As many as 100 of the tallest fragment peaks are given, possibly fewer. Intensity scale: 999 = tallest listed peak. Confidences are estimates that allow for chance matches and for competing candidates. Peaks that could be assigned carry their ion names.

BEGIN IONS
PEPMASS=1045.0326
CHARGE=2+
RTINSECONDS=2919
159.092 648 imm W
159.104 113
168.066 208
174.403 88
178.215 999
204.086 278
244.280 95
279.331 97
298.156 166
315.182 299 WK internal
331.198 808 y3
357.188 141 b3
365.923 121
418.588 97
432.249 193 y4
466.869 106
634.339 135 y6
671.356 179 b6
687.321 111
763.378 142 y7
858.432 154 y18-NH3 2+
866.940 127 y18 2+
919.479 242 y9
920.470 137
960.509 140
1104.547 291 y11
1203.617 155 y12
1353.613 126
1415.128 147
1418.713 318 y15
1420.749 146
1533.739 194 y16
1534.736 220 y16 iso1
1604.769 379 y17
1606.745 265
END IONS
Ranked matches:
1) VAWKADGSAVNAGVETTTPSK	near certain
Mods: none | Chemical formula: C90H145N25O32 | Calculated monoisotopic mass: 2088.0487 Da | Cleavages seen: 11 of 20 | Neutral mass: 2088.051 Da | Stretches of unproven order: V1-W3, G7-A9, N11-A12, G13-V14, P19-K21

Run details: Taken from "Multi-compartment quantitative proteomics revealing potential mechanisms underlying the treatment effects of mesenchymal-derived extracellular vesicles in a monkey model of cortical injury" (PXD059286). Origin (species): Macaca mulatta. Conditions of this sample: material: depleted plasma; health: cortical injury of primary motor cortex; time: 14 days after injury (before second infusion). The digest was prepared with trypsin. The measurements used Orbitrap Fusion Lumos as the mass spectrometer and HCD for fragmentation.